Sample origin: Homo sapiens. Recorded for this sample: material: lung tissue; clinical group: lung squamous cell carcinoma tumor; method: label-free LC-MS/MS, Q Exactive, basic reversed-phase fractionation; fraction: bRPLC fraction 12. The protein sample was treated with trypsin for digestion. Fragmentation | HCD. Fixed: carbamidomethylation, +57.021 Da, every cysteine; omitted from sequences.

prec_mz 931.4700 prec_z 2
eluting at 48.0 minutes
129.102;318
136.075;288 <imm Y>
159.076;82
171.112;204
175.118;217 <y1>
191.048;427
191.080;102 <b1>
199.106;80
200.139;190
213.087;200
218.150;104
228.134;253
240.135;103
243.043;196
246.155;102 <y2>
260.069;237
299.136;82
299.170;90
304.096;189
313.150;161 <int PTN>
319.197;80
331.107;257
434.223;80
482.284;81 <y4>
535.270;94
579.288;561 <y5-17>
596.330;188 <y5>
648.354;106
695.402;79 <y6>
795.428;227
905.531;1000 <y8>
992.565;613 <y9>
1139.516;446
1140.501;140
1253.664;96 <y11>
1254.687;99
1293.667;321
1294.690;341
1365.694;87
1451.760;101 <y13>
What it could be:
#1 (carb)-FYGPTNFSPIVNHVAR	99%
Modifications: carbamylation on the N-terminus; Formula: C86H124N24O23; Explained intensity: 42%; From protein: Copine-2 (CPNE2, Q96FN4); Location: 407-422